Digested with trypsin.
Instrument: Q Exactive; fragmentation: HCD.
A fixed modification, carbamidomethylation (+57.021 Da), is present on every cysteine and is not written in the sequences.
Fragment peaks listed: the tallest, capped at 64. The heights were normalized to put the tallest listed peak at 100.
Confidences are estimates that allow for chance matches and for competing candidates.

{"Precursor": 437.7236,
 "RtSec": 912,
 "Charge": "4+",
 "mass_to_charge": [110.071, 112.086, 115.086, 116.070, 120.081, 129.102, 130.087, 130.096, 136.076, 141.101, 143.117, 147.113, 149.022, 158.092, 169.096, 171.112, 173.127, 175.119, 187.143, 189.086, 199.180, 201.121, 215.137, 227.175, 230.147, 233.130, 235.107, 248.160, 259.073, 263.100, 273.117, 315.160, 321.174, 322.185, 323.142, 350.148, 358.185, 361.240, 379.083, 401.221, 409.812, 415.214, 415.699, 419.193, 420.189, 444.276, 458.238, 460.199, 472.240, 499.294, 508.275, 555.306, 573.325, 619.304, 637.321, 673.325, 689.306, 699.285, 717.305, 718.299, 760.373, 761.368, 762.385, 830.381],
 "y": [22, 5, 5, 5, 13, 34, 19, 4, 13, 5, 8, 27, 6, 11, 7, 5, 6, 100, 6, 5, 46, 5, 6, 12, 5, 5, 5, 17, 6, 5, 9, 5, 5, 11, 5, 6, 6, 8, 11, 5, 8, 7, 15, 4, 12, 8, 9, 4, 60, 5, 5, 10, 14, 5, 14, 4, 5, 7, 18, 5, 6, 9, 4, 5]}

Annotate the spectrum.
y(1) +K 147.113, y(2) +T 248.160, y(3) +L 361.240, y(4) +M[Oxidation] 508.275, y(5) +E 637.321, y(13)++ 761.368, b(2) +II 227.175, b(7)++ 415.214, b(8)++ +N 472.240, b(8)+++ 315.160, y(1)-H2O 129.102, y(1)-NH3 130.087, y(2)-H2O 230.147, y(2)-NH3++ 116.070, y(5)-CH4SO 573.325, y(5)-H2O 619.304, a(2) 199.180, imm H 110.071

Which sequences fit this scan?
IIEQHHANPAEM[Oxidation]LTK
Match confidence: 0.90
Could also be: none found

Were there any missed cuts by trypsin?
Count: 0.